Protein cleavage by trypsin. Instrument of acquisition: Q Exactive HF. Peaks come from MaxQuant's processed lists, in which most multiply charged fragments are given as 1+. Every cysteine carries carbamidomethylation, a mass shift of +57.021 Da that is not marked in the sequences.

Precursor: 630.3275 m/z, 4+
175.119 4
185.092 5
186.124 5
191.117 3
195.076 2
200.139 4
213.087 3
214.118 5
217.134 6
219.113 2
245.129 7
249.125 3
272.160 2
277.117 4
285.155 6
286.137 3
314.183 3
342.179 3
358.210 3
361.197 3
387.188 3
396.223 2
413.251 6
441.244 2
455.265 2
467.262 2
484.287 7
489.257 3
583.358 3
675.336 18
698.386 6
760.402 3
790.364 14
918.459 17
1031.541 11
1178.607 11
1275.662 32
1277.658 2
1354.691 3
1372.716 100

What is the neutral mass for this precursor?
2517.281 Da; that is (m/z − 1.00728) times 4.

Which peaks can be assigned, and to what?
y1 (175.12), y2 (361.20), y3 (489.26), y3^2 (245.13), y4 (675.34), y5 (790.36), y8 (1178.61), y9 (1275.66), y10 (1372.72), b2 (200.14), b3 (314.18), b4 (413.25), b5 (484.29), b7 (760.40), b9 (918.46), b10 (1031.54), y10-H2O (1354.69), b4-NH3 (396.22), b5-NH3 (467.26), int DP-CO (185.09), int NV-CO (186.12), int AF-CO (191.12), int DP (213.09), int NV (214.12), int AF (219.11), int FE-CO (249.13), int TGL (272.16), int FE (277.12), int NVA (285.16), int GLD (286.14), int PPF (342.18), int PFL (358.21), int TGLD (387.19), int PPFL (455.27), int PPFLK (583.36), int PPFLKD (698.39)

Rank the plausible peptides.
AKNVAFETGLDPPFLKDWQWR
Assignment confidence: 99%

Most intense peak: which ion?
At m/z 1372.716 the ion is y10, which denotes the last 10 residues (PPFLKDWQWR), charge 1+.

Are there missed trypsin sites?
Yes, 2; the enzyme did not cut after K2 and K16.

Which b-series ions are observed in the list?
b2, b3, b4, b5, b7, b9 and b10.